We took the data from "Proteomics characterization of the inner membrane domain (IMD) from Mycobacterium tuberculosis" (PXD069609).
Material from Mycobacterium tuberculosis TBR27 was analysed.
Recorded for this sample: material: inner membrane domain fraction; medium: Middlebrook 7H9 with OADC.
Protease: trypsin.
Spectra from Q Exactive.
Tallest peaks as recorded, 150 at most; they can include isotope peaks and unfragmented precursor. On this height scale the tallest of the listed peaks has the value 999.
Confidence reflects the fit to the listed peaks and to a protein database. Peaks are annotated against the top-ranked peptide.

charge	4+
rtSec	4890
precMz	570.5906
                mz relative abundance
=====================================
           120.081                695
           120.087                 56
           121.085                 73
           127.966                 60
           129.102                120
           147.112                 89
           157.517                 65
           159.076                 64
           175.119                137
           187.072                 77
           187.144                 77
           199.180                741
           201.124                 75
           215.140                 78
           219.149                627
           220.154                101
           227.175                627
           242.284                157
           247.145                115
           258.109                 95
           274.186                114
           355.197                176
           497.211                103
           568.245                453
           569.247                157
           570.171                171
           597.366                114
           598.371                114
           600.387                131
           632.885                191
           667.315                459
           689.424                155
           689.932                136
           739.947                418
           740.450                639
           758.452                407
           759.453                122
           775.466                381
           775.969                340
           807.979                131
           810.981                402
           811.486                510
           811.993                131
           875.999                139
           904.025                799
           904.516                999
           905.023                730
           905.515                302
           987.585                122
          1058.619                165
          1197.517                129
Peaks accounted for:
mz,ion
120.08,F immonium
121.09,F immonium isotope
159.08,int GE-28
175.12,y1
187.07,int GE
187.14,int TL-28
199.18,a2
215.14,int TL
219.15,int FV-28
220.15,int FV-28 isotope
227.18,b2
247.15,int FV
258.11,int GEA
597.37,y10^2
632.89,y11^2
689.42,y12^2
689.93,y12^2 isotope
739.95,y13^2
740.45,y13^2 isotope
775.47,y14^2
775.97,y14^2 isotope
810.98,y15^2
811.49,y15^2 isotope
811.99,y15^2 2nd isotope
904.03,y17^2
904.52,y17^2 isotope
905.02,y17^2 2nd isotope
905.52,y17^2 3rd isotope
Possible identities: {"ILFVGEAATLAHVVRPFVLAR": "90%"}
Mods: none; Share of listed intensity explained: 72%; Bond coverage: 9 of 20; Source protein: PGL/p-HBAD biosynthesis glycosyltransferase Rv2958c (Rv2958c, P9WFR1); Protein positions: 33-53; Measured neutral mass: 2278.333 Da